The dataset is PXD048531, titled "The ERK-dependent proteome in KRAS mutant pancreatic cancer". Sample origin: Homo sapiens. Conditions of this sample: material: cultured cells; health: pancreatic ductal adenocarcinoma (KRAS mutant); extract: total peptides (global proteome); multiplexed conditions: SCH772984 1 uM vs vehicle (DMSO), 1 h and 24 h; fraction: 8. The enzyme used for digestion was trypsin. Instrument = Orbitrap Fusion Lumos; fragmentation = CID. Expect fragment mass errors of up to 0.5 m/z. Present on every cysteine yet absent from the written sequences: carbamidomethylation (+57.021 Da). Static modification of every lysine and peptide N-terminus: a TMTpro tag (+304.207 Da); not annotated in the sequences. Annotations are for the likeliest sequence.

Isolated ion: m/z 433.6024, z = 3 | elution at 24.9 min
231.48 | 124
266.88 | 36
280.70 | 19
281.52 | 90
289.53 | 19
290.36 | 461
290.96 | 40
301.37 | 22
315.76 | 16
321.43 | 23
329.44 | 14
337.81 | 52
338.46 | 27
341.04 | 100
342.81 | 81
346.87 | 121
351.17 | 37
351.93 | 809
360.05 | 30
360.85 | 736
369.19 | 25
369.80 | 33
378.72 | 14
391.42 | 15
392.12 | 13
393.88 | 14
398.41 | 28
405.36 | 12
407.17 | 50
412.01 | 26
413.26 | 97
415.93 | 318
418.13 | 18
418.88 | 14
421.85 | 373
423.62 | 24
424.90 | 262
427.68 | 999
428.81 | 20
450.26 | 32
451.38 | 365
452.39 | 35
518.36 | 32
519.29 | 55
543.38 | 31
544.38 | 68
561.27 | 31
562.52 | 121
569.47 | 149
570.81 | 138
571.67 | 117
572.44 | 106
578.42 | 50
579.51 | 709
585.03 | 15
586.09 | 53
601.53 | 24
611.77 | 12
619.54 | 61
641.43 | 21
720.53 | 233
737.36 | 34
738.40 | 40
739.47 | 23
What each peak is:
mz,ion
231.48,b2^2
290.36,y2^2
341.04,y3^2
351.93,b5-H2O^2
360.85,b5^2
415.93,b6-H2O^2
424.90,b6^2
427.68,precursor-H2O^3
451.38,y1
452.39,y1 iso1
562.52,b3
579.51,y2
619.54,b4
720.53,b5
Likeliest peptide: GVTGTQK
P(correct): 0.95
Modifications: only the fixed ones | Chemical formula: C44[13C]14H101N11[15N]4O17 | Calculated mass: 1297.7851 Da | Error: +0.2 ppm | Intensity explained: 69% | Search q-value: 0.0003 | Protein: E3 ubiquitin-protein ligase HECW2 (HECW2, Q9P2P5) | Stretches of unproven order: G1-V2